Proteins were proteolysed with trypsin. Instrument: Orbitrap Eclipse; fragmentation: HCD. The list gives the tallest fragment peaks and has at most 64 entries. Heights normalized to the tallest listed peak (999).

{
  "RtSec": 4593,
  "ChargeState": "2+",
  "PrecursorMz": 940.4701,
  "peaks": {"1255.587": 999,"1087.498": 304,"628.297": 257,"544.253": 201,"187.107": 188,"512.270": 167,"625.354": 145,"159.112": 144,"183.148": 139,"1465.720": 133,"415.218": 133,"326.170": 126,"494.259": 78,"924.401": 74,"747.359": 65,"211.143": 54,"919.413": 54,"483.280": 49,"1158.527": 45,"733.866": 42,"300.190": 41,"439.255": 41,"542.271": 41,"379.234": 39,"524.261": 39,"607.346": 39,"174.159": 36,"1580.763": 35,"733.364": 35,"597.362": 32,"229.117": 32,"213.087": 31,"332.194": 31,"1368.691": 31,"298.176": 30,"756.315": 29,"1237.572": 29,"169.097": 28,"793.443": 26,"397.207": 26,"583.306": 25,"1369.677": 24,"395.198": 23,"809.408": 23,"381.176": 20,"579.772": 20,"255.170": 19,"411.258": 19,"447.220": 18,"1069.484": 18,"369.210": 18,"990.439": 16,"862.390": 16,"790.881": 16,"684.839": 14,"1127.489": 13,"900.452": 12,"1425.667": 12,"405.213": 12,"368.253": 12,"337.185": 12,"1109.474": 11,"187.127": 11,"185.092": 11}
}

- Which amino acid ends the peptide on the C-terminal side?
  Lysine (K).

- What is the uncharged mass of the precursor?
  1878.926 Da. Working: subtract the proton mass 1.00728 from the m/z, then multiply by 2.

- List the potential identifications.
  SVIDPIPAPAGDSNVDGGAK
Confidence: 99%
Close rivals: none

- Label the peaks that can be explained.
  - 159.112: a2
- 169.097: b2-H2O
- 183.148: int PI-CO
- 185.092: int DP-CO
- 187.107: b2
- 211.143: int PI
- 213.087: int DP
- 229.117: int ID
- 300.190: b3
- 326.170: int IDP
- 332.194: y4
- 337.185: int PAPA
- 379.234: int PIPA
- 397.207: b4-H2O
- 415.218: b4
- 439.255: int IDPI
- 447.220: y5
- 494.259: b5-H2O
- 512.270: b5
- 544.253: y12 2+
- 579.772: y13 2+
- 597.362: a6
- 607.346: b6-H2O
- 625.354: b6
- 628.297: y14 2+
- 684.839: y15 2+
- 733.364: y16 2+
- 733.866: y16 2+ isotope
- 747.359: y8
- 790.881: y17 2+
- 793.443: b8
- 862.390: y9
- 919.413: y10
- 990.439: y11
- 1069.484: y12-H2O
- 1087.498: y12
- 1158.527: y13
- 1237.572: y14-H2O
- 1255.587: y14
- 1368.691: y15
- 1465.720: y16
- 1580.763: y17

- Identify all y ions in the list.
  y4, y5, y8, y9, y10, y11, y12, y13, y14, y15, y16 and y17.

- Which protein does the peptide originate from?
  non-specific serine/threonine protein kinase (Pak2, G3GSK4), residues 197 to 216 (other genes whose proteins hold it: 1).